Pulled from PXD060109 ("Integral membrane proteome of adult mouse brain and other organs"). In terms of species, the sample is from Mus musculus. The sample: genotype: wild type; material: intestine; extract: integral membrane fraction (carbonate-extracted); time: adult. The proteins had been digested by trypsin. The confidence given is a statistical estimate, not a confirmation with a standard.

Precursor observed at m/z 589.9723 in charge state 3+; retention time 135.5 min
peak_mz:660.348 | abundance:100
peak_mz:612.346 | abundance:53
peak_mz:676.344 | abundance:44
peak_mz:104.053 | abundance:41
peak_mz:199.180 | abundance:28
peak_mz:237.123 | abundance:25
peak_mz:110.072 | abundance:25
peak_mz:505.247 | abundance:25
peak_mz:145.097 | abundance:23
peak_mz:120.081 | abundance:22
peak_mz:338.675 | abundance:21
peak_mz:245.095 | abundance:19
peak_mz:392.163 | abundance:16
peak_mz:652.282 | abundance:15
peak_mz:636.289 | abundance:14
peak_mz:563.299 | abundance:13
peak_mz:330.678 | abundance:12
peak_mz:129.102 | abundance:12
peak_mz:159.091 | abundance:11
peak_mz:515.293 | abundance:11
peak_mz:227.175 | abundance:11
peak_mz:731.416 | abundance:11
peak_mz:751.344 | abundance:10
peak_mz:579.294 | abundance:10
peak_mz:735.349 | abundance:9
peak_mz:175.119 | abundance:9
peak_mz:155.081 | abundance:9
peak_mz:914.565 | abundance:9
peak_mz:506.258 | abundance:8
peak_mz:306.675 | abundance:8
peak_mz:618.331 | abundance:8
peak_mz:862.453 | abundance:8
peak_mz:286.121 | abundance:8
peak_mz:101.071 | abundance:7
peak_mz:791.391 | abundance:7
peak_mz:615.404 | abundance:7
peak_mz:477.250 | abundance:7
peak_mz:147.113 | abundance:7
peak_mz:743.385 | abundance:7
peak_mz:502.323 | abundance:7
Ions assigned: 104.053 is immonium M, 120.081 is immonium F, 175.119 is y1, 199.180 is a2, 227.175 is b2, 286.121 is int. MPG, 330.678 is y6++, 392.163 is int. PM[Oxidation]F, 505.247 is int. LPM[Oxidation]F, 563.299 is y5, 618.331 is b5, 652.282 is int. PM[Oxidation]FLM[Oxidation], 660.348 is y6, 731.416 is b6, 791.391 is y7
ID: LLPM[Oxidation]FLM[Oxidation]VMPGMISR
Estimated confidence: 65%
Other contenders: LLPM[Oxidation]FLMVM[Oxidation]PGMISR (25%); LLPM[Oxidation]FLMVMPGM[Oxidation]ISR (5%)